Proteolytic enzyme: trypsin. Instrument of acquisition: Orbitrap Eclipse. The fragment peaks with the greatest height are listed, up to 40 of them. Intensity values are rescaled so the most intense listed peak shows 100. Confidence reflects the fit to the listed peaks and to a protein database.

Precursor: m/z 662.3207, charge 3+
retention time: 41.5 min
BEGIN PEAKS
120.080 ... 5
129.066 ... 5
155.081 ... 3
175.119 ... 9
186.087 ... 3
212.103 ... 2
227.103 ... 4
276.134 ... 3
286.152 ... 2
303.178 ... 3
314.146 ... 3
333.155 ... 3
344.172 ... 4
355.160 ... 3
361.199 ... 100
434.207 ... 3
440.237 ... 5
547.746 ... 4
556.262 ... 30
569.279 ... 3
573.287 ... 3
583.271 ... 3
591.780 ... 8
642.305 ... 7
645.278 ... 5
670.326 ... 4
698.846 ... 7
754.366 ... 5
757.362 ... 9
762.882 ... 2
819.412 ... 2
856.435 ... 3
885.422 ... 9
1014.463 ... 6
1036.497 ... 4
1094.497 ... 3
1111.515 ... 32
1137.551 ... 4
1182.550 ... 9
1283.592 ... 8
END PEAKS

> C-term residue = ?
Arginine (R).

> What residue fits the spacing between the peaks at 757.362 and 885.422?
The gap is 128.060, which matches glutamine (Q), residue mass 128.059.

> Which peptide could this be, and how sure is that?
AGAGGFQLTAPEQSTEHQR
Estimated probability: 99%

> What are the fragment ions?
120.080 immonium F
129.066 b2
175.119 y1
186.087 internal GAG
227.103 internal PE
276.134 y4-18(2+)
286.152 y2-17
303.178 y2
314.146 b5
333.155 internal GFQ
355.160 internal PEQ
434.207 y7-18(2+)
440.237 y3
547.746 y9-17(2+)
556.262 y9(2+)
569.279 y4
583.271 y10-17(2+)
591.780 y10(2+)
642.305 y11(2+)
670.326 y5
698.846 y12(2+)
754.366 y13-17(2+)
757.362 y6
762.882 y13(2+)
856.435 b10-18
885.422 y7
1014.463 y8
1094.497 y9-17
1111.515 y9
1182.550 y10
1283.592 y11

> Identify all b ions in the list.
b2 and b5.

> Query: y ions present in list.
y1, y2, y3, y4, y5, y6, y7, y8, y9, y10, y11, y12 and y13.

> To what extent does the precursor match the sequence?
The calculated m/z comes out at 662.3206, for an error of +0.2 ppm.